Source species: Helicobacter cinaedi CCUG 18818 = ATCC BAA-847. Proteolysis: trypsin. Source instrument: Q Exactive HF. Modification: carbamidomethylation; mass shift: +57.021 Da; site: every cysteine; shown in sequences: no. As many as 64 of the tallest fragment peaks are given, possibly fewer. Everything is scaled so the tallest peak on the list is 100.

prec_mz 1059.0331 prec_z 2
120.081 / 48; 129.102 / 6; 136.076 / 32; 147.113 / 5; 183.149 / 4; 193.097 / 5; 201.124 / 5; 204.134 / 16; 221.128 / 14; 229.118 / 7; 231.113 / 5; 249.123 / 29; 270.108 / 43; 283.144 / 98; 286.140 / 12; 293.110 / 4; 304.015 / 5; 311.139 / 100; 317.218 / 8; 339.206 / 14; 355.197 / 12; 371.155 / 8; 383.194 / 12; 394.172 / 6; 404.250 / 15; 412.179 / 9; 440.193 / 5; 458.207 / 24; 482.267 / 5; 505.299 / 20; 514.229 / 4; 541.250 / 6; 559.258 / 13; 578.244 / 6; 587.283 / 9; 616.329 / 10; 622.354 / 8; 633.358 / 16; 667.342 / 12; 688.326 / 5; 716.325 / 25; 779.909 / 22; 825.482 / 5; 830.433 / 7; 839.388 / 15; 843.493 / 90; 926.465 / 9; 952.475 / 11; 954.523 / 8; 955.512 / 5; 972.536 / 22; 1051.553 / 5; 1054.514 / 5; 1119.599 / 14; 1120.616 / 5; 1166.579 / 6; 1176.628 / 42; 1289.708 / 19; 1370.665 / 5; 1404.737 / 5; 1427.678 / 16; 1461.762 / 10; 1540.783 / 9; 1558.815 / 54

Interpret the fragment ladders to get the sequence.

The precursor has m/z 1059.0331 and charge 2+, which gives a neutral mass of 2116.052 Da.

y-ion series, C-terminus onward, starting at 19.018 (water plus a proton):
y1 147.113: +128.095 = K
y2 204.134: +57.021 = G
y3 317.218: +113.084 = L/I
y4 404.250: +87.032 = S
y5 505.299: +101.049 = T
y6 633.358: +128.059 = Q
y8 843.493: +210.135 = a gap consistent with L/I + P
y9 972.536: +129.043 = E
y10 1119.599: +147.063 = F
y11 1176.628: +57.029 = G
y12 1289.708: +113.080 = L/I
y13 1404.737: +115.029 = D
y14 1461.762: +57.025 = G
y15 1558.815: +97.053 = P
Subtract the last y ion from the whole peptide (MH+): 558.24 = an unassigned stretch

b ions in order from the N-terminus, measured from a proton (1.007):
b2 311.139: +310.132 = a gap consistent with F + Y
b3 458.207: +147.068 = F
b4 559.258: +101.051 = T

Together the steps give (310.132 Da)FTPGDLGFE(210.135 Da)QTSLGK, with each open stretch written as its mass. L = Leu or Ile.

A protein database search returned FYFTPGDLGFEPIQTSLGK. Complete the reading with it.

- FY: calculated 310.132, observed 310.132
- PI: calculated 210.137, observed 210.135
Its calculated mass is 2116.052 Da, and the precursor gives 2116.052.

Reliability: 0.99
Identified fragments: 147.113 [y1] | 204.134 [y2] | 317.218 [y3] | 404.250 [y4] | 505.299 [y5] | 633.358 [y6] | 843.493 [y8] | 972.536 [y9] | 1119.599 [y10] | 1176.628 [y11] | 1289.708 [y12] | 1404.737 [y13] | 1461.762 [y14] | 1558.815 [y15] | 779.909 [y15 2+] | 830.433 [y16 2+] | 311.139 [b2] | 458.207 [b3] | 559.258 [b4] | 129.102 [y1-H2O] | 616.329 [y6-NH3] | 825.482 [y8-H2O] | 954.523 [y9-H2O] | 955.512 [y9-NH3] | 440.193 [b3-H2O] | 541.250 [b4-H2O] | 283.144 [a2] | 201.124 [internal SL] | 221.128 [internal FT-CO] | 229.118 [internal DL] | 231.113 [internal FT-H2O] | 249.123 [internal FT] | 270.108 [internal PGD] | 286.140 [internal GDL] | 339.206 [internal PIQ] | 371.155 [internal TPGD] | 383.194 [internal PGDL] | 587.283 [internal PGDLGF] | 120.081 [F immonium] | 136.076 [Y immonium]